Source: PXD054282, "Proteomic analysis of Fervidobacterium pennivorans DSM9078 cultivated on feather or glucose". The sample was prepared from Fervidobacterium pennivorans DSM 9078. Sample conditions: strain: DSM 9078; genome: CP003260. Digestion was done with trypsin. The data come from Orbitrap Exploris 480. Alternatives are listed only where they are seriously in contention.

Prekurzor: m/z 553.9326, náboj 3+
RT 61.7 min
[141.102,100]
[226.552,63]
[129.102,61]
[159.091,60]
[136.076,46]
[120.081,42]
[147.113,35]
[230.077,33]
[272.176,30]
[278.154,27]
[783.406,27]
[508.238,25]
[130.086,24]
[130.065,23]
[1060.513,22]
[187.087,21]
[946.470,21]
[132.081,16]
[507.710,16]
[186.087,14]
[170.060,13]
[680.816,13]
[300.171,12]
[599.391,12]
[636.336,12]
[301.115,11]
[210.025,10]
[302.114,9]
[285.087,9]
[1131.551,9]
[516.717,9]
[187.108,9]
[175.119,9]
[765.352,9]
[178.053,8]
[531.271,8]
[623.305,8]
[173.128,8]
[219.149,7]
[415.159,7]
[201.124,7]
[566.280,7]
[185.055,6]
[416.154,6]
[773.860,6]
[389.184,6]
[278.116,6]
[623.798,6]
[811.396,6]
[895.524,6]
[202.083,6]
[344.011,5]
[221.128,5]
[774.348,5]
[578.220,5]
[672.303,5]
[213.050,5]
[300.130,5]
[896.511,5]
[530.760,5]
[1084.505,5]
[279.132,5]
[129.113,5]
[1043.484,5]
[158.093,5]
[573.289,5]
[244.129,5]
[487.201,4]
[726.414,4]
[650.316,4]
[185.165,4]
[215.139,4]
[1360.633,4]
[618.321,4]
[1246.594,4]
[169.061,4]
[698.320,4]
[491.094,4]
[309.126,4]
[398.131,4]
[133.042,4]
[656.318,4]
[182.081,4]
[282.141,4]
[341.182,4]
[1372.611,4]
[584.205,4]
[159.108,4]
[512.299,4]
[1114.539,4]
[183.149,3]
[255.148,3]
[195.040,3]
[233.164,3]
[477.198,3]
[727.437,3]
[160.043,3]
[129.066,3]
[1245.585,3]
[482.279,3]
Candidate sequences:
1. LWDNANYFKTEMK (confident)
Modified residues: none | Formula: C76H110N18O22S | Calculated mass: 1658.7763 Da | Error: -0.2 ppm | Cleavages seen: 11 of 12 | Protein: 8-amino-7-ketopelargonate synthase (Ferpe_1636, H9UDV1) | Precursor neutral mass: 1658.776 Da | Order not fixed by the main ion series: T10-E11
Annotated peaks:
mz,ion
120.081,immonium F
129.102,y1-H2O
130.086,y1-NH3
136.076,immonium Y
147.113,y1
158.093,NA-CO internal
159.091,immonium W
186.087,NA internal
202.083,DN-CO internal
230.077,DN internal
272.176,a2
278.116,NY internal
278.154,y2
300.130,NAN internal
300.171,b2
301.115,DNA internal
302.114,WD internal
389.184,y3-H2O
415.159,DNAN internal
416.154,WDN internal
508.238,y4
530.760,y8^2
566.280,y9^2
618.321,y5-H2O
623.305,y10^2
636.336,y5
672.303,y11-NH3^2
680.816,y11^2
773.860,y12^2
783.406,y6
946.470,y7
1043.484,y8-NH3
1060.513,y8
1131.551,y9
1245.585,y10
1246.594,y10 isotope
1360.633,y11